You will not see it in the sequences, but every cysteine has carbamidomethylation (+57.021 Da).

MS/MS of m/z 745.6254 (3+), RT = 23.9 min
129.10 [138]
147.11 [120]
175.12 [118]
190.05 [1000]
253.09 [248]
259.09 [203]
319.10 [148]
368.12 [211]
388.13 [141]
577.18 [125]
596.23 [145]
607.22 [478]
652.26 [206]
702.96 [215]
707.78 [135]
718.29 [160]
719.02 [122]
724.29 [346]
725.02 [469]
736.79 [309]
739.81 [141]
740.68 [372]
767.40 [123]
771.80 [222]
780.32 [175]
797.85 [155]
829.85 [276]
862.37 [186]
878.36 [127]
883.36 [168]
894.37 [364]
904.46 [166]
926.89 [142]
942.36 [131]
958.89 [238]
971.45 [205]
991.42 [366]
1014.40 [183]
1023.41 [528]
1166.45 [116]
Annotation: {"175.12": "y1", "942.36": "y7", "1166.45": "y9", "652.26": "y10++", "780.32": "y12++", "829.85": "y13++", "894.37": "y14++", "958.89": "y15++", "1023.41": "y16++", "190.05": "b1", "319.10": "b2", "577.18": "b4", "878.36": "y7-CH4SO", "707.78": "y11-NH3++", "771.80": "y12-NH3++", "797.85": "y13-CH4SO++", "862.37": "y14-CH4SO++", "926.89": "y15-CH4SO++", "991.42": "y16-CH4SO++", "1014.40": "y16-H2O++", "724.29": "precursor-CH4SO+++", "259.09": "EE internal", "388.13": "EEE internal"}
Candidate: (ac)-M(ox)EEEVQQHSHCM(ox)NCVSR
Probability correct: 99%
Other contenders: none
PTMs: acetylation on the N-terminus, oxidation on M1 and oxidation on M12; Calculated mass: 2233.8609 Da; Error: -2.9 ppm; Explained intensity: 60%; Bond coverage: 9 of 16; From protein: F-box only protein 30 (Fbxo30, Q8BJL1); Location: 1-17; Observed mass: 2233.854 Da; Order taken from the database: S9-H10, C11-S16

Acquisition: Organism(s): Mus musculus. The sample: strain: Min6; material: pancreatic beta cell line cells; treatment: anti-Flag pull-down; extract: Flag immunoprecipitation eluate. The proteins had been digested by trypsin. Instrument used: Orbitrap Fusion Lumos. Fragmentation used: HCD.